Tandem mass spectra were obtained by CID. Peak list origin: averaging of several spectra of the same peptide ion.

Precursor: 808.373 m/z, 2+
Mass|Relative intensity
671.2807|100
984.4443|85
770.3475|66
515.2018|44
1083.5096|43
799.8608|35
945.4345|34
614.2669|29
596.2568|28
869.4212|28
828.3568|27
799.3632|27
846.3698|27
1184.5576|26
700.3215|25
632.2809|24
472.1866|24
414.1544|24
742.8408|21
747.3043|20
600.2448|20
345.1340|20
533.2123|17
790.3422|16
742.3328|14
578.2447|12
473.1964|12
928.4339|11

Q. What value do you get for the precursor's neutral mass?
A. First m/z − 1.00728, then × 2: 1614.731 Da.

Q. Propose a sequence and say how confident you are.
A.
- DTAGSTVDVVAQHMAN, probability 99%

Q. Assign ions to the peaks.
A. y6 = 671.2807, y9 = 984.4443, y7 = 770.3475, b6-H2O = 515.2018, y10 = 1083.5096, p-H2O++ iso1 = 799.8608, b10 = 945.4345, b7-H2O = 614.2669, y8 = 869.4212, b9-H2O = 828.3568, p-H2O++ = 799.3632, b9 = 846.3698, y11 = 1184.5576, y14++ = 700.3215, b7 = 632.2809, y4 = 472.1866, b5-H2O = 414.1544, b15++ iso1 = 742.8408, b8 = 747.3043, y5 = 600.2448, b4 = 345.1340, b6 = 533.2123, b15++ = 742.3328, y4 iso1 = 473.1964